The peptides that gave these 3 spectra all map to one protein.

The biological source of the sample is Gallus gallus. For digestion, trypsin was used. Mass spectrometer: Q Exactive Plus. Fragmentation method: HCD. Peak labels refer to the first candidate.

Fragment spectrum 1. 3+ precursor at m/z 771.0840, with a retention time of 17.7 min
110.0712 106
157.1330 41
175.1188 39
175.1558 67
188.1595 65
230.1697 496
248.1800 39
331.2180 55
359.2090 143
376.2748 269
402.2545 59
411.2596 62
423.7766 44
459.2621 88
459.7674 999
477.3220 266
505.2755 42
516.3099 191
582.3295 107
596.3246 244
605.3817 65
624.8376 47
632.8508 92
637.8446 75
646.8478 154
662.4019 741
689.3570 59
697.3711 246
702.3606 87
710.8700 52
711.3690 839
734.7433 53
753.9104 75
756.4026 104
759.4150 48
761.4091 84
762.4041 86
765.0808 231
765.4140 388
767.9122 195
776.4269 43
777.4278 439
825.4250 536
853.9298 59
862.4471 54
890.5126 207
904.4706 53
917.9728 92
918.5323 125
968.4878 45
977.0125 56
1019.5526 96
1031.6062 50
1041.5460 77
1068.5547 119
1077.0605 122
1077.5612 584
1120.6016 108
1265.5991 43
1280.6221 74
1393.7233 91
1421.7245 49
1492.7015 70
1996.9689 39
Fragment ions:
y1: 376.2748
y2: 477.3220
y3: 605.3817
y4: 662.4019
y5: 777.4278
y6: 890.5126
y7: 1019.5526
y8: 1120.6016
y9: 1280.6221
y10: 1393.7233
y13 2+: 977.0125
b1: 359.2090
b3 2+: 402.2545
b4: 918.5323
b4 2+: 459.7674
b5: 1031.6062
b5 2+: 516.3099
b6 2+: 596.3246
b7 2+: 646.8478
b8: 1421.7245
b8 2+: 711.3690
b9 2+: 767.9122
b10 2+: 825.4250
b11 2+: 853.9298
b12 2+: 917.9728
b13 2+: 968.4878
y5-H2O: 759.4150
b7-H2O 2+: 637.8446
b8-H2O 2+: 702.3606
a1: 331.2180
p-H2O 3+: 765.0808
p-NH3 3+: 765.4140
cleaved tag: 230.1697
Peptide: [TMT6plex]-ESK[TMT6plex]DIC[Carbamidomethyl]TEIDGQTK[TMT6plex]
Probability: 0.99

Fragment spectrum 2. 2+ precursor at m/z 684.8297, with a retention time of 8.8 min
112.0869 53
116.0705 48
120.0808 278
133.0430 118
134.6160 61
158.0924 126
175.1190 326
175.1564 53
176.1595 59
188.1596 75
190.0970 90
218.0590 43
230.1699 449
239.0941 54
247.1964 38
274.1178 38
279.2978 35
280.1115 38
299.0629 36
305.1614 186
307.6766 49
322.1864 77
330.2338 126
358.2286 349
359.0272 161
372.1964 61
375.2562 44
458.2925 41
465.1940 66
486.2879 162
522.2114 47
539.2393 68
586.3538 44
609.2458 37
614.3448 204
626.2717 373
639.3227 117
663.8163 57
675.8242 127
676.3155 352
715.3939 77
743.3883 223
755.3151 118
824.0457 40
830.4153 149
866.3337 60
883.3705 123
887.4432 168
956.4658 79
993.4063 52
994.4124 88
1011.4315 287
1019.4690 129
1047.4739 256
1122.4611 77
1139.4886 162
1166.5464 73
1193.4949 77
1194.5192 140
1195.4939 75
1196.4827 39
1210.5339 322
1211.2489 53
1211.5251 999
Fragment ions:
y1: 175.1190
y2: 322.1864
y4: 539.2393
y5: 626.2717
y6: 755.3151
y7: 883.3705
y8: 1011.4315
b1: 358.2286
b2: 486.2879
b3: 614.3448
b4: 743.3883
b5: 830.4153
b6: 887.4432
b7: 1047.4739
y1-NH3: 158.0924
y2-NH3: 305.1614
y3-NH3: 465.1940
y4-NH3: 522.2114
y5-NH3: 609.2458
y8-NH3: 994.4124
a1: 330.2338
a2: 458.2925
a3: 586.3538
a4: 715.3939
p-H2O 2+: 675.8242
p-NH3 2+: 676.3155
GC[Carbamidomethyl] internal: 218.0590
imm(R-NH3): 112.0869
imm(F): 120.0808
imm(C(cam)): 133.0430
cleaved tag: 230.1699
Peptide: [TMT6plex]-QQQESGC[Carbamidomethyl]FR
Probability: 0.99

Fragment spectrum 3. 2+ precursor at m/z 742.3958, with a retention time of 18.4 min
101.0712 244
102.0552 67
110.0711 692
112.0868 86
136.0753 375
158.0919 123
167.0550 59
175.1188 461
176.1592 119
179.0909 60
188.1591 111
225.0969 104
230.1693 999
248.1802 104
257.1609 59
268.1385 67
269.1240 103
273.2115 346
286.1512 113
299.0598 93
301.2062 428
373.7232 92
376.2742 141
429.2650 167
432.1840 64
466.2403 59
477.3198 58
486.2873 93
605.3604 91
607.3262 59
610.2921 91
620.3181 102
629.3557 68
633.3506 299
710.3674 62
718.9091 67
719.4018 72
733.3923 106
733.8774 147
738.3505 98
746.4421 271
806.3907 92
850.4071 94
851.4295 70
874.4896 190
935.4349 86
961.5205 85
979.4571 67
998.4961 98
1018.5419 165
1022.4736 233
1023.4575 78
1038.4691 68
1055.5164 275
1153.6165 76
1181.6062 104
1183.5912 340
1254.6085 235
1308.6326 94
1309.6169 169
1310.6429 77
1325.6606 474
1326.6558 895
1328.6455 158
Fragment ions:
y1: 175.1188
y3: 466.2403
y5: 610.2921
y6: 738.3505
y7: 851.4295
y8: 998.4961
y9: 1055.5164
y10: 1183.5912
b1: 301.2062
b2: 429.2650
b3: 486.2873
b4: 633.3506
b5: 746.4421
b6: 874.4896
b7: 961.5205
b8: 1018.5419
b9: 1181.6062
y1-NH3: 158.0919
y2-NH3: 286.1512
a1: 273.2115
a4: 605.3604
a9: 1153.6165
p-H2O 2+: 733.3923
p-NH3 2+: 733.8774
imm(Q): 101.0712
imm(R-NH3): 112.0868
imm(Y): 136.0753
cleaved tag: 230.1693
Peptide: [TMT6plex]-AQGFLQSGYQR
Probability: 0.99

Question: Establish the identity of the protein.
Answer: Alpha-2-macroglobulin-like protein 1 (A2ML4, A0A8V1A5K3).

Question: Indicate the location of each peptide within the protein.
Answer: ESKDICTEIDGQTK (276-289), AQGFLQSGYQR (1014-1024), QQQESGCFR (1081-1089).

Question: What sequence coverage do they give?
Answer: 34 of the 1487 residues, or 2%.